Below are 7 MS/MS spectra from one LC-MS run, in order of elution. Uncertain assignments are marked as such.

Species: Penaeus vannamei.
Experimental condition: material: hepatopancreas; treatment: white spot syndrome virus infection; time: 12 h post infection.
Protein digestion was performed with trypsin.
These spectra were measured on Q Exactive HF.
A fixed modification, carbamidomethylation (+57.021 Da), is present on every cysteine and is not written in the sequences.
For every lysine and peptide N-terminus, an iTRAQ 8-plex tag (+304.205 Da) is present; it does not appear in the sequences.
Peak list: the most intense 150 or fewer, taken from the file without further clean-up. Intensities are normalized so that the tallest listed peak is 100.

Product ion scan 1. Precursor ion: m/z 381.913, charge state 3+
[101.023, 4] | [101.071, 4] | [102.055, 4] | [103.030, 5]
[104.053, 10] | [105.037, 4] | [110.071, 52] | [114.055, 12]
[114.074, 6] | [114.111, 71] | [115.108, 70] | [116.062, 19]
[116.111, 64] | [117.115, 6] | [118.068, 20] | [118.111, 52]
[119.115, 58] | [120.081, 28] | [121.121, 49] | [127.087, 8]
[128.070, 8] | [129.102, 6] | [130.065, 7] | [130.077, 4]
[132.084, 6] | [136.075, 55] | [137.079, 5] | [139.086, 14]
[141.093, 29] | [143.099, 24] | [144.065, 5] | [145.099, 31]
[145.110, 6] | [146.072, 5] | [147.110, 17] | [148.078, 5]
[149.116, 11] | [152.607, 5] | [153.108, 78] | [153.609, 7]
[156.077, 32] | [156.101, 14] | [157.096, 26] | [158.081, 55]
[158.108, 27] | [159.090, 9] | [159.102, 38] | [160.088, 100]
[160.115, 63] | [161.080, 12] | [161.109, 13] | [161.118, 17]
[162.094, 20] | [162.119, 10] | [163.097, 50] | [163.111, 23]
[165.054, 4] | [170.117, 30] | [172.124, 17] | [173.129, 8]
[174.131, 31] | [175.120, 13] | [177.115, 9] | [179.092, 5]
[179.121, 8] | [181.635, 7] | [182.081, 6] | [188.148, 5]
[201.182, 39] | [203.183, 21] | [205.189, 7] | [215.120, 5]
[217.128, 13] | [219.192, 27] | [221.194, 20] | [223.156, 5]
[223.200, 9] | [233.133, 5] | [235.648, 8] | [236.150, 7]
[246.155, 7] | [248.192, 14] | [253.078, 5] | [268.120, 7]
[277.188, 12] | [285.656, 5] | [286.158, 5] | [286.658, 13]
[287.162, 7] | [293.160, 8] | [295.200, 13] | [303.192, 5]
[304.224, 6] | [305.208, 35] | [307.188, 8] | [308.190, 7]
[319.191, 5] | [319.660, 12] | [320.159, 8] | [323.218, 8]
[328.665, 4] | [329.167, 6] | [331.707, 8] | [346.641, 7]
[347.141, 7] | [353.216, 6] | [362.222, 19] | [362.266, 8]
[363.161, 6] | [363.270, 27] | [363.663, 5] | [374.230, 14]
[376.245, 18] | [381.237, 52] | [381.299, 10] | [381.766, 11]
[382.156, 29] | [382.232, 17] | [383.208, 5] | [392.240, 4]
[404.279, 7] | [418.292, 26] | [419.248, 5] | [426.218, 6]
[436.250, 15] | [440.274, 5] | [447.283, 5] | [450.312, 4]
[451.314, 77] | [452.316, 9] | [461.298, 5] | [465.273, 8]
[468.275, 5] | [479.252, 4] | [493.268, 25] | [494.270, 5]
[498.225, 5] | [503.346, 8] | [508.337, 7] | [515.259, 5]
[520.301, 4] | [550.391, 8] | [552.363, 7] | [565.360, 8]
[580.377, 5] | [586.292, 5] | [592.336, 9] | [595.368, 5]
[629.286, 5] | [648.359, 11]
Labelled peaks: nothing assigned
Candidates: not identified

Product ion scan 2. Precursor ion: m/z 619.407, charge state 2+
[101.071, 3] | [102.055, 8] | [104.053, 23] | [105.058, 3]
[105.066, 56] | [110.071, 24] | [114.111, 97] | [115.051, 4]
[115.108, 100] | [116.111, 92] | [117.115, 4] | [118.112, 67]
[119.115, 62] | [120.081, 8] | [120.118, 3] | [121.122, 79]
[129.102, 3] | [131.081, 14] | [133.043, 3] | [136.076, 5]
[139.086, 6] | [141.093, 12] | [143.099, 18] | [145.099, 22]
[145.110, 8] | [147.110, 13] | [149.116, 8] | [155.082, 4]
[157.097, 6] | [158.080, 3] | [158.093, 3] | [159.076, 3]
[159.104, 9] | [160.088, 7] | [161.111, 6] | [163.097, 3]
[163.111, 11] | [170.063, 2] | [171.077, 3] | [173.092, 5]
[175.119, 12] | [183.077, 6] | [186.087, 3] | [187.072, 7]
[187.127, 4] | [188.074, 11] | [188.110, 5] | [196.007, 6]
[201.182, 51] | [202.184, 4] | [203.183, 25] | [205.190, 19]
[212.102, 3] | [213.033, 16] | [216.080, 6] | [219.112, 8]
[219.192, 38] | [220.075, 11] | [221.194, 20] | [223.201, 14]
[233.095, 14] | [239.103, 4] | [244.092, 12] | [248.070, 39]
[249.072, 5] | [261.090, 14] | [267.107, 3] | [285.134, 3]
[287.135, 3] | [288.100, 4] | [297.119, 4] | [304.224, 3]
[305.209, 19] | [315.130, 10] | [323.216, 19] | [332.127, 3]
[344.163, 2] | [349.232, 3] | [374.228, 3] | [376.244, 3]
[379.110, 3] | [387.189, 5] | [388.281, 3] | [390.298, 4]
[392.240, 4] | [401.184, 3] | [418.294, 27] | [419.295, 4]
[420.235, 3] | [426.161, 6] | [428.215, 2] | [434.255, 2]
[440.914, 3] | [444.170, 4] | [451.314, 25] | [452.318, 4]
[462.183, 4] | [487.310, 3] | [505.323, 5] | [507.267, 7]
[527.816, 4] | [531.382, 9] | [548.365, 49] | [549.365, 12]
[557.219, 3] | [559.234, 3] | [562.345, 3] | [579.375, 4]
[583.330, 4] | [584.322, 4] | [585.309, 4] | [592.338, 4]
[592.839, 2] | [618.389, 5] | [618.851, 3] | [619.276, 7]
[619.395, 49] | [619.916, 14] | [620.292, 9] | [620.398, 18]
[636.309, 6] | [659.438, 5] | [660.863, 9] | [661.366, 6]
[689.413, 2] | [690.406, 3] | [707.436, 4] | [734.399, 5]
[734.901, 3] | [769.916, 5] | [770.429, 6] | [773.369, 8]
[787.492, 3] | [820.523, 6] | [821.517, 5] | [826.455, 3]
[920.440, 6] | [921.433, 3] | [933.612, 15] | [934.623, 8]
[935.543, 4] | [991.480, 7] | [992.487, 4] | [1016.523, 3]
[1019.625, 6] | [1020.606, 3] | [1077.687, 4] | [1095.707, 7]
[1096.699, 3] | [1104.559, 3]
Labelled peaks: nothing assigned
Candidates: no peptide assigned

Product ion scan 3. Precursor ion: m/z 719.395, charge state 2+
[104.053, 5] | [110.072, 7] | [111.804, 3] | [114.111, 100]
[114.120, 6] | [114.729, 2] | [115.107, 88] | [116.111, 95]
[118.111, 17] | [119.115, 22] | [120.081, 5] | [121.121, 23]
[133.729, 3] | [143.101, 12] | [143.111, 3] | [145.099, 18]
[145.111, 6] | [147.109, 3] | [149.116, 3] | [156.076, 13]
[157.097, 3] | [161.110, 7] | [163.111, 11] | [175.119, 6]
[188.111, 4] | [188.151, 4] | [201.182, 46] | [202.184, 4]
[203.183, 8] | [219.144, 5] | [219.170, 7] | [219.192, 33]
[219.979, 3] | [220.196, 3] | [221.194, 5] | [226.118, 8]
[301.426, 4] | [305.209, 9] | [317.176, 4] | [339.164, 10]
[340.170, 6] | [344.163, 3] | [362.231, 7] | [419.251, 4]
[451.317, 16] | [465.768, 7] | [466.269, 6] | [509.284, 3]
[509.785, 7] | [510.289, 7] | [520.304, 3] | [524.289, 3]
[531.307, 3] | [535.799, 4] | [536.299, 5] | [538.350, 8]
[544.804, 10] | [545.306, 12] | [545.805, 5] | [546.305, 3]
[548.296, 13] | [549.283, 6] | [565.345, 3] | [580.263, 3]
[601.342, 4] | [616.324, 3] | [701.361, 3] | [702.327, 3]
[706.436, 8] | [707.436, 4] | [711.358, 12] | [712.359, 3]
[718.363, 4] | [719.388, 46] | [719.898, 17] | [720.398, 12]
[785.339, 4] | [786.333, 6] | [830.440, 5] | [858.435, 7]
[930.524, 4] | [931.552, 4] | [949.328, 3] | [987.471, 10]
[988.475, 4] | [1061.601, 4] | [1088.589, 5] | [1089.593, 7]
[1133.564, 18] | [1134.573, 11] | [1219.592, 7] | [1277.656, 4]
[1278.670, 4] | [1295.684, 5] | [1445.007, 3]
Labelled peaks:
m/z 451.317: y1
m/z 362.231: b1
m/z 419.251: b2
m/z 548.296: b3
m/z 711.358: b4
m/z 858.435: b5
m/z 987.471: b6
m/z 520.304: a3
m/z 719.388: p^2+
m/z 114.111: tag reporter
m/z 114.120: tag reporter
m/z 115.107: tag reporter
m/z 116.111: tag reporter
m/z 118.111: tag reporter
m/z 119.115: tag reporter
m/z 121.121: tag reporter
m/z 712.359: b4 isotope
m/z 988.475: b6 isotope
Candidates:
1. GGEYFEK (70%)
2. none of these (30%)

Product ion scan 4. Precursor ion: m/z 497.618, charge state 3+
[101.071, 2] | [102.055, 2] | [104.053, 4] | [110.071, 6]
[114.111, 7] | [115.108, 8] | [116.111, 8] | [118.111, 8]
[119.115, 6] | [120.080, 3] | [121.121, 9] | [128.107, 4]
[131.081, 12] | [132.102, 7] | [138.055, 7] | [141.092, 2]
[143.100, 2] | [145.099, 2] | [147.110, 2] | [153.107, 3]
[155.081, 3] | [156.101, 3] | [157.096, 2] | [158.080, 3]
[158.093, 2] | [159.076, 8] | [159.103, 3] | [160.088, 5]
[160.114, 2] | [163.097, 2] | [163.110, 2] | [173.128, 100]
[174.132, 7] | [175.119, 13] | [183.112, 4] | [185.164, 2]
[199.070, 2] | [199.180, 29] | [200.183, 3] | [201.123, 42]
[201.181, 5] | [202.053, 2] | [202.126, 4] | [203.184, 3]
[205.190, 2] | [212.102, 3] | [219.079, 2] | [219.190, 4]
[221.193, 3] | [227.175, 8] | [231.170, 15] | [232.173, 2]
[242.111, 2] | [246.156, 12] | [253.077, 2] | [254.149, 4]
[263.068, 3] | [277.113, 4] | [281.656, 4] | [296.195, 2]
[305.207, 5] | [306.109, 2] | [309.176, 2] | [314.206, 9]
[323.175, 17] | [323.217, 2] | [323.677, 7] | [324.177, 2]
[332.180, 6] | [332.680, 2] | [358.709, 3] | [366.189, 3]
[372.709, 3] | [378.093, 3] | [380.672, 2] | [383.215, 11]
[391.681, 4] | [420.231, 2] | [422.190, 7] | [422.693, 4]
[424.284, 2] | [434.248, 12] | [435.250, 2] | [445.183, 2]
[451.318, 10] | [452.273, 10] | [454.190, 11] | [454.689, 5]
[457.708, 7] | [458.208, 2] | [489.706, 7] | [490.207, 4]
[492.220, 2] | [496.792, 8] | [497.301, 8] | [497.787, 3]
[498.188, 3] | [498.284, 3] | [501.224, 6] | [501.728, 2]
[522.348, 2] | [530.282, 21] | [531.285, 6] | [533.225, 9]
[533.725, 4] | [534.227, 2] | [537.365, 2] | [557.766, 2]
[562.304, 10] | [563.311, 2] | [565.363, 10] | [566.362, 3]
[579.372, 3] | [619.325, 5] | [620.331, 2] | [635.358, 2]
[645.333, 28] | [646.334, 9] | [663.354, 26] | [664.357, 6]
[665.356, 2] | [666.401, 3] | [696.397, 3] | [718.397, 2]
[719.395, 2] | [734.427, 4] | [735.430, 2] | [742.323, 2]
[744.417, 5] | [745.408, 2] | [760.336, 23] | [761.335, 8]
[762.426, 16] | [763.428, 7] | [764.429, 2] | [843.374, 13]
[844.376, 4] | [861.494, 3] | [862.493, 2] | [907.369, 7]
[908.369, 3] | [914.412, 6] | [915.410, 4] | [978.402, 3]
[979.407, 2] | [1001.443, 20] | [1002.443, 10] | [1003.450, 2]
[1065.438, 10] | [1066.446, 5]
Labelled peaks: nothing assigned
Candidates: none found

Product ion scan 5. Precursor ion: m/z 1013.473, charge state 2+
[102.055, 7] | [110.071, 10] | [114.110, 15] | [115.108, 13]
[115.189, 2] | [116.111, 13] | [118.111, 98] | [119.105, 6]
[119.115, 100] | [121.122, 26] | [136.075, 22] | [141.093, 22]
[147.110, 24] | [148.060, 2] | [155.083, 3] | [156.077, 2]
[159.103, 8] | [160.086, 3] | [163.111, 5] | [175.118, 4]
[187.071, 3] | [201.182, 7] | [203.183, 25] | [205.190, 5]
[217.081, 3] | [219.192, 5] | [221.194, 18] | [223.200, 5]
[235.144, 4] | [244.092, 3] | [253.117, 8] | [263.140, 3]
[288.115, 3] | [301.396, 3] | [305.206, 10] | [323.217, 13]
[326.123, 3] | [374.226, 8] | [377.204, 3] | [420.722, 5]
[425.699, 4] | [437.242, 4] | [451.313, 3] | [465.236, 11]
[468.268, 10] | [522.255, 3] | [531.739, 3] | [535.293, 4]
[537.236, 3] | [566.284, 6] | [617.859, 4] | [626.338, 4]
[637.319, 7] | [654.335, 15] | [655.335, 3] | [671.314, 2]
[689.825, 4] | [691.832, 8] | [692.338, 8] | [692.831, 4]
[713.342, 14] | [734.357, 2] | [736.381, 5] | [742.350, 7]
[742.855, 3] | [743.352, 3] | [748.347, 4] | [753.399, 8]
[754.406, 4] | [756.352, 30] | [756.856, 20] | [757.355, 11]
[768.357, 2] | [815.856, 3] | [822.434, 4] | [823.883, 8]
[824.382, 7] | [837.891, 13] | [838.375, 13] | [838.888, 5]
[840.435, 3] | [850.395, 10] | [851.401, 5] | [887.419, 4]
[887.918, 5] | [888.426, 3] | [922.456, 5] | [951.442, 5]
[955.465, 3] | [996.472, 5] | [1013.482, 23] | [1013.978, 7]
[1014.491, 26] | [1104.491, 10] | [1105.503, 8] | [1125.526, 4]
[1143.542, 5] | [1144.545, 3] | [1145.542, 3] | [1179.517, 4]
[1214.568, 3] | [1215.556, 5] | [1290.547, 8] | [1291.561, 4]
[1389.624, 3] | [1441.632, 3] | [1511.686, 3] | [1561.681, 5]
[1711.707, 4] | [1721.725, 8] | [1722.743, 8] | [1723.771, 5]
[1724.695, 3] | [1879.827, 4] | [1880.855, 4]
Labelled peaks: nothing assigned
Candidates: no confident match

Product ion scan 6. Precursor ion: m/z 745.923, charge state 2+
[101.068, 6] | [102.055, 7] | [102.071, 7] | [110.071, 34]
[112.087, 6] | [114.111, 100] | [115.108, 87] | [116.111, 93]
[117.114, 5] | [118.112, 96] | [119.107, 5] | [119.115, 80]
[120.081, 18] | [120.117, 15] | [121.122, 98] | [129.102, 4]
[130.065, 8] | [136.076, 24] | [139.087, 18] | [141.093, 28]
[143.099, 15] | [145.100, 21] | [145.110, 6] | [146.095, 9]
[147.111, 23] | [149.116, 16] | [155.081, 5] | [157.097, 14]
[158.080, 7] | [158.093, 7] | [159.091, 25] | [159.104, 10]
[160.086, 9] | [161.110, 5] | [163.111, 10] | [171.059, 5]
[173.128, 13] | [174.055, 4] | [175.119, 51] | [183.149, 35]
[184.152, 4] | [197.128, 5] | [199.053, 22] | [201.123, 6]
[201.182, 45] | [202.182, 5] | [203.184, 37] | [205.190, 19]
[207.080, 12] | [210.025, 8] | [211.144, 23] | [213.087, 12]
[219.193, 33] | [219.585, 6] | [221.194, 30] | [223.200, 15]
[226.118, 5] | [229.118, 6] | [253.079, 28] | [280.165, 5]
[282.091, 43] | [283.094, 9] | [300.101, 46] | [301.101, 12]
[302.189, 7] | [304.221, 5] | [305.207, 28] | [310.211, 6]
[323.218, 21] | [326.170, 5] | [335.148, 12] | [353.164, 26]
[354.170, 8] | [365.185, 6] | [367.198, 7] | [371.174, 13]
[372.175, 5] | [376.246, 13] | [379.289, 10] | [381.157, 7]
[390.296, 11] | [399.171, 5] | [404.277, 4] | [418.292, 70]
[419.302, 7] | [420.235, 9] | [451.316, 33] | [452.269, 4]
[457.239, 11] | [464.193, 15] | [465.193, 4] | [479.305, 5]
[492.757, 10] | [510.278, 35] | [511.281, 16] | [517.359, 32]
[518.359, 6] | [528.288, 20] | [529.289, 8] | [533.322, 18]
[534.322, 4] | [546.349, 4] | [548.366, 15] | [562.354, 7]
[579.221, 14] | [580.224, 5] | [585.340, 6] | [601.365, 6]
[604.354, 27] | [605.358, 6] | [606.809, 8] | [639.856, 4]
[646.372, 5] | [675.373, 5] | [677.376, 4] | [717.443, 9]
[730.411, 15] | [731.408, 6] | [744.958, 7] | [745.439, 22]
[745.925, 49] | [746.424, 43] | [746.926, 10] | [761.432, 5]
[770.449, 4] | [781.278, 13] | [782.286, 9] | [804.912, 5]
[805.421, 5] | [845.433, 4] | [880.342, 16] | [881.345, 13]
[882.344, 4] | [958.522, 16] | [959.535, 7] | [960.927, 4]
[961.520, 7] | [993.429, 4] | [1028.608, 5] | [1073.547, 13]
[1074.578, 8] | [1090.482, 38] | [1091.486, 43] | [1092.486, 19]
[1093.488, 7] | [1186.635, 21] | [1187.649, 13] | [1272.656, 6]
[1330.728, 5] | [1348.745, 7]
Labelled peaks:
m/z 175.119: y1
m/z 601.365: y5
m/z 730.411: y6
m/z 845.433: y7
m/z 958.522: y8
m/z 1073.547: y9
m/z 418.292: b1
m/z 533.322: b2
m/z 761.432: b4
m/z 961.520: b6
m/z 158.093: y1-NH3
m/z 390.296: a1
m/z 745.925: p^2+
m/z 102.055: immonium E
m/z 112.087: immonium R-NH3
m/z 114.111: tag reporter
m/z 115.108: tag reporter
m/z 116.111: tag reporter
m/z 117.114: tag reporter
m/z 118.112: tag reporter
m/z 119.107: tag reporter
m/z 119.115: tag reporter
m/z 120.117: tag reporter
m/z 121.122: tag reporter
m/z 534.322: b2 isotope
m/z 731.408: y6 isotope
m/z 746.424: p^2+ isotope
m/z 746.926: p^2+ 2nd isotope
Candidates:
1. LDLDEAIIER (90%)

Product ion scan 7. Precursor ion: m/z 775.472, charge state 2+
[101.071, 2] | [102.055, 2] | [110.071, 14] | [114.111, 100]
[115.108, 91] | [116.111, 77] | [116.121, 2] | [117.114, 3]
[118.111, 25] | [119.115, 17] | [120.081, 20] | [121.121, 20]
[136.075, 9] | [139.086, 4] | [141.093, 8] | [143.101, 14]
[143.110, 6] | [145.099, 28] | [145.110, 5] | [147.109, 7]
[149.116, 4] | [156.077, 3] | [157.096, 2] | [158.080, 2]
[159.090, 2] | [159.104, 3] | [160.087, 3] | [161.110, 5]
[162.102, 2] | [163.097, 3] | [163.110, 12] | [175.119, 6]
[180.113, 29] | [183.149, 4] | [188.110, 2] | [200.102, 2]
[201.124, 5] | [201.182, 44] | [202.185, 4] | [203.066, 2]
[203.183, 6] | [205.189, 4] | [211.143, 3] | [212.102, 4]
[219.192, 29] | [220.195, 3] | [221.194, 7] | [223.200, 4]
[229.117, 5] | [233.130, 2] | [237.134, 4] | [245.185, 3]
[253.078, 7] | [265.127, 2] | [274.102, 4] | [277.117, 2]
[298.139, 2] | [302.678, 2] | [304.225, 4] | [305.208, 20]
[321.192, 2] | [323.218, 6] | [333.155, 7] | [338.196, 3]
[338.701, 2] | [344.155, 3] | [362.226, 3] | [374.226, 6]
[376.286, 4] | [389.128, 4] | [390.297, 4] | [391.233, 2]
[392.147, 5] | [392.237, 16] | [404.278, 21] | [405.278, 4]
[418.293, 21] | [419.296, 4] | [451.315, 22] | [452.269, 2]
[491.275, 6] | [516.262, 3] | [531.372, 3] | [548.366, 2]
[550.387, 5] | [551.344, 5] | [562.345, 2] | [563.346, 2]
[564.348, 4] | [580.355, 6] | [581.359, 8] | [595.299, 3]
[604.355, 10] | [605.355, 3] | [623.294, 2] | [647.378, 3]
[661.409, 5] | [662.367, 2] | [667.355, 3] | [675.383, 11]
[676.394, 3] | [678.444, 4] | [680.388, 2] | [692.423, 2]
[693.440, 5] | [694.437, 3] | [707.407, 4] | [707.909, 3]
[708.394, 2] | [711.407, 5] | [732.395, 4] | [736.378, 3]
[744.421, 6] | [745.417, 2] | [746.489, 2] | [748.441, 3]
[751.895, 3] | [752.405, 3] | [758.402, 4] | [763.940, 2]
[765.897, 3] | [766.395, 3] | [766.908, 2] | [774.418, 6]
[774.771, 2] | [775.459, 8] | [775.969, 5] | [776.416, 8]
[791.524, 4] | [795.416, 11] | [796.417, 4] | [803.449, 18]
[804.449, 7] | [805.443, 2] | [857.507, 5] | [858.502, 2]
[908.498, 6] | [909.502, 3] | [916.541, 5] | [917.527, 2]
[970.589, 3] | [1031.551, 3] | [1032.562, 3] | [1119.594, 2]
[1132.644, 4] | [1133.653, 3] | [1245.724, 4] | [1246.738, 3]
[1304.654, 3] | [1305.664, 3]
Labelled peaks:
m/z 451.315: y1
m/z 580.355: y2
m/z 693.440: y3
m/z 1132.644: y6
m/z 418.293: b1
m/z 581.359: b2
m/z 744.421: b3
m/z 857.507: b4
m/z 970.589: b5
m/z 562.345: y2-H2O
m/z 563.346: b2-H2O
m/z 390.297: a1
m/z 102.055: immonium E
m/z 136.075: immonium Y
m/z 305.208: cleaved tag
m/z 114.111: tag reporter
m/z 115.108: tag reporter
m/z 116.111: tag reporter
m/z 116.121: tag reporter
m/z 117.114: tag reporter
m/z 118.111: tag reporter
m/z 119.115: tag reporter
m/z 121.121: tag reporter
m/z 419.296: b1 isotope
m/z 745.417: b3 isotope
m/z 1133.653: y6 isotope
Candidates:
1. IYYLIEK (80%)
2. none of these (20%)